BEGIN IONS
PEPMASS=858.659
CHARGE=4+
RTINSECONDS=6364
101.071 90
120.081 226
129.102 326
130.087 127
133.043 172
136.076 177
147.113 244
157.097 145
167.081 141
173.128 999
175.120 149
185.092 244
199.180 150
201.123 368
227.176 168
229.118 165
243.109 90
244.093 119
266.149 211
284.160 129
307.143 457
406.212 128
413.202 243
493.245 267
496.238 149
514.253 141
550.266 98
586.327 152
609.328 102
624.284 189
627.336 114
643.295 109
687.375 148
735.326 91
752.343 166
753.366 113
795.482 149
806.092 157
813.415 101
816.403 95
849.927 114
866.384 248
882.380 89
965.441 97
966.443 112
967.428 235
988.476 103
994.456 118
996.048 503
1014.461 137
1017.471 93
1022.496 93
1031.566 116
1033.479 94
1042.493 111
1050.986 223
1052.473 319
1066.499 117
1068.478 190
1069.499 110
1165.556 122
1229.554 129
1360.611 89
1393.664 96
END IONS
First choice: SLPSVETLGC(cam)TSVIC(cam)SDK(cam)TGTLTTNQMSVC(cam)K
ID confidence: doubtful, 30%
Close rivals: -
Measured neutral mass: 3430.607 Da
Fragment matches: 101.071 (Imm-Q); 129.102 (y1-H2O); 130.087 (y1-NH3); 133.043 (Imm-C(cam)); 147.113 (y1); 173.128 (a2); 201.123 (b2); 266.149 (PSV-H2O internal); 284.160 (PSV internal); 307.143 (y2); 406.212 (y3); 413.202 (PSVE internal); 493.245 (y4); 514.253 (PSVET internal); 624.284 (y5); 627.336 (PSVETL internal); 735.326 (y6-NH3); 752.343 (y6); 866.384 (y7); 967.428 (y8); 994.456 (y17^2); 1050.986 (y18^2); 1066.499 (b20-H2O^2); 1068.478 (y9)

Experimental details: The sample is from Mus musculus. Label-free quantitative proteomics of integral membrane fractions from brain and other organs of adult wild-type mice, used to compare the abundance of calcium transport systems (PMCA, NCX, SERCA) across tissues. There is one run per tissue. Recorded for this sample: genotype: wild type; material: skeletal muscle; extract: integral membrane fraction (carbonate-extracted); time: adult. Proteins were proteolysed with trypsin.